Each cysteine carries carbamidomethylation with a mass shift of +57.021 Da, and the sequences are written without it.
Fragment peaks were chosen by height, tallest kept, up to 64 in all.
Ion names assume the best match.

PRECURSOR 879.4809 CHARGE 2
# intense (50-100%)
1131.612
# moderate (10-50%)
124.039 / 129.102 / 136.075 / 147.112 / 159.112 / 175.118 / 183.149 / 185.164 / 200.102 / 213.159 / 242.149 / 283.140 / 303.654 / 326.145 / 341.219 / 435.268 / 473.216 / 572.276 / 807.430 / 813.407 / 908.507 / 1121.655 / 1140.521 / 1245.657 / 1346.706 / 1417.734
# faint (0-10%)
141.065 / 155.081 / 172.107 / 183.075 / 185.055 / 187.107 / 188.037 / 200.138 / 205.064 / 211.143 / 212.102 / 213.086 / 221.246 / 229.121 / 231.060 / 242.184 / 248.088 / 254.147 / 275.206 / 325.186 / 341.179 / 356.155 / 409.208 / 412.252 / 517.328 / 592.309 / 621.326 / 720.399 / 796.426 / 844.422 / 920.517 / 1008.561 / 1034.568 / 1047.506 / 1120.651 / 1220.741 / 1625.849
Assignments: y1 175.118, y3 435.268, y5 621.326, y6 720.399, y7 807.430, y8 920.517, y9 1034.568, y10 1131.612, y11 1245.657, y12 1346.706, y13 1417.734, b2 213.159, b3 341.219, b4 412.252, a2 185.164, PNL internal 325.186, NPN internal 326.145
Sequence: VLQATNPNLSVADFLR
Certainty: 99%
Formula: C78H128N22O24; Theoretical neutral mass: 1756.9472 Da; Mass error: +0.0 ppm; Cleavages seen: 12 of 15; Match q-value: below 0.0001; From protein: Zinc finger CCHC domain-containing protein 12 (ZCCHC12, Q6PEW1); Residues: 100-115; Measured neutral mass: 1756.947 Da; Residues the ladder does not order: V1-L2, A12-D13, F14-L15

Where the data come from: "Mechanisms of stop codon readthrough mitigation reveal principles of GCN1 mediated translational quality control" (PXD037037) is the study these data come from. Species in the dataset: Caenorhabditis elegans and Homo sapiens. The sample was digested using trypsin. Tandem mass spectra were obtained on Q Exactive HF by means of HCD fragmentation.